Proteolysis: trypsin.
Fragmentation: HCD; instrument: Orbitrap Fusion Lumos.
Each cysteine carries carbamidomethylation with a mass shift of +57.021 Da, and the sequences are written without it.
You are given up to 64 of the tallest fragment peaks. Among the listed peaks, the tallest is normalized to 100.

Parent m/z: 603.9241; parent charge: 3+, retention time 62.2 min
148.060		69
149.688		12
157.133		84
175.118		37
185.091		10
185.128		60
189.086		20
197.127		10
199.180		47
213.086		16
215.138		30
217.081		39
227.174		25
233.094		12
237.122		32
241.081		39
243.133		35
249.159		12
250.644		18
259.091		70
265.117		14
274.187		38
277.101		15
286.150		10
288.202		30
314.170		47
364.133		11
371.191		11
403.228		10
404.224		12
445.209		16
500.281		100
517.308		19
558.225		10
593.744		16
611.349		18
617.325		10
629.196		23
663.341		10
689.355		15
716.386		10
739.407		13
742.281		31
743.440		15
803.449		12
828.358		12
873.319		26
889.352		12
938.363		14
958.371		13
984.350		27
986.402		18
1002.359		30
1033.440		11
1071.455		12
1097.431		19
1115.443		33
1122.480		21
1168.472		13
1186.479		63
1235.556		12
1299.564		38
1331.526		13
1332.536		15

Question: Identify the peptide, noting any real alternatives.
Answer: ALEMIDM[+15.9949]HGGDLFSEE
How sure: highly likely, 95%

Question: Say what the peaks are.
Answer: y1 148.06, a2 157.13, b2 185.13, y2-H2O 259.09, y2 277.10, b3 314.17, y3 364.13, b4 445.21, b11++ 593.74, b10 1071.46, b11-CH4SO 1122.48, b11-H2O 1168.47, b11 1186.48, b12 1299.56

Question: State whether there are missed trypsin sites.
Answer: It has none.

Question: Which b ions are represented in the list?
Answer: b2, b3, b4, b10, b11 and b12.

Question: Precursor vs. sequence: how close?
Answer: By calculation the m/z is 603.9272, which means an error of -5.1 ppm.